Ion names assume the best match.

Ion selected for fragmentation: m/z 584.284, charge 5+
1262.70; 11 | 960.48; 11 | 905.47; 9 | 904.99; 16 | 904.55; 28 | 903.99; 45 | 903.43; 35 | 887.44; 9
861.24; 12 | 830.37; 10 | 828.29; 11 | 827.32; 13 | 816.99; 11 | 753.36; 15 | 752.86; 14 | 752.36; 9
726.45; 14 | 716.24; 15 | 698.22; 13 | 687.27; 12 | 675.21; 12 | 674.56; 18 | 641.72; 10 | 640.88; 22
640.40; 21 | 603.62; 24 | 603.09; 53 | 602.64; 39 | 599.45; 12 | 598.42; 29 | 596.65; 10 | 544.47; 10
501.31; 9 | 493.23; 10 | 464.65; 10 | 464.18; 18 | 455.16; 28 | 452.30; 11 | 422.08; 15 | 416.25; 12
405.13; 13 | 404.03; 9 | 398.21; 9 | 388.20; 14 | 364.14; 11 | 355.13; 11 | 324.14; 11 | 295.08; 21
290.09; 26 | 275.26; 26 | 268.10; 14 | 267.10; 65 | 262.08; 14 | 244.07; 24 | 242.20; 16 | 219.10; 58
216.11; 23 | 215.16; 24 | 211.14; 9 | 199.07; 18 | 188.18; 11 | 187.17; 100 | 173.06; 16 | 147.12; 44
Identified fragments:
* 147.12 = y1
* 275.26 = y2
* 388.20 = y3
* 598.42 = y5
* 726.45 = y6
* 1262.70 = y10
* 753.36 = y12²⁺
* 816.99 = y13²⁺
* 903.99 = y15²⁺
* 603.09 = y15³⁺
* 960.48 = y16²⁺
* 295.08 = b2
* 455.16 = b3
* 698.22 = b5
* 267.10 = a2
* 501.31 = y4 or y8²⁺
* 599.45 = y5 isotope
Top candidate: YMC(cam)ENQATISSKLQ(deam)TC(cam)C(cam)DKPLLKK, moderate, 70% or YMC(cam)ENQ(deam)ATISSKLQTC(cam)C(cam)DKPLLKK, very low, 15% or YMC(cam)EN(deam)QATISSKLQTC(cam)C(cam)DKPLLKK, very low, 10%
The peaks do not settle the modification site.
Species: Mus musculus
Observed mass: 2916.384 Da

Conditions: This one is from Mus musculus. The protein sample was treated with trypsin for digestion. Fragment tolerance: 0.5 m/z.